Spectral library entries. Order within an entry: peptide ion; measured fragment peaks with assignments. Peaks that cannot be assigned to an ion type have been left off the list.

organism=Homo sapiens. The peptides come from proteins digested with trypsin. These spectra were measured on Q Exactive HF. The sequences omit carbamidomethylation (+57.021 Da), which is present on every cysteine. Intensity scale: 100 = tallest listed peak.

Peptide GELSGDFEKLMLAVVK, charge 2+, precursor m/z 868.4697
(1490.737 8) "b14"
(1436.780 34) "y13"
(1391.688 36) "b13"
(1349.740 20) "y12"
(1320.627 7) "b12"
(1207.548 10) "b11"
(1177.693 11) "y10"
(1076.515 19) "b10"
(1058.505 8) "b10-H2O"
(1030.622 20) "y9"
(963.447 9) "b9"
(901.597 32) "y8"
(775.434 34) "y14 2+"
(773.492 20) "y7"
(718.890 44) "y13 2+"
(706.301 6) "b7"
(696.355 8) "b13 2+"
(675.373 6) "y12 2+"
(660.830 6) "b12 2+"
(660.410 22) "y6"
(529.367 19) "y5"
(416.285 31) "y4"
(415.237 10) "MLAV internal"
(387.188 8) "b4"
(373.171 8) "LSGD internal"
(345.248 23) "y3"
(300.156 17) "b3"
(284.197 6) "LAV internal"
(260.087 7) "SGD internal"
(246.181 100) "y2"
(228.170 9) "y2-H2O"
(201.123 11) "LS internal"
(187.071 76) "b2"
(159.076 32) "a2"
(147.113 90) "y1"
(130.087 47) "y1-NH3"
(129.102 74) "y1-H2O"
(120.081 10) "imm(F)"
(102.055 6) "imm(E)"
Conf.: confident, 99%

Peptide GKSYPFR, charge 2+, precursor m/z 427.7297
(669.335 100) "y5"
(651.323 6) "y5-H2O"
(582.303 23) "y4"
(565.280 2) "y4-NH3"
(419.240 33) "y3"
(402.213 24) "y3-NH3"
(399.216 5) "y6 2+"
(390.707 2) "y6-NH3 2+"
(305.157 3) "y2-NH3"
(273.156 5) "b3"
(255.146 6) "b3-H2O"
(245.129 4) "PF internal"
(217.134 3) "PF-CO internal"
(186.124 29) "b2"
(175.119 28) "y1"
(169.097 10) "b2-NH3"
(158.093 2) "y1-NH3"
(136.076 12) "imm(Y)"
(120.081 8) "imm(F)"
(112.087 2) "imm(R-NH3)"
Conf.: confident, 99%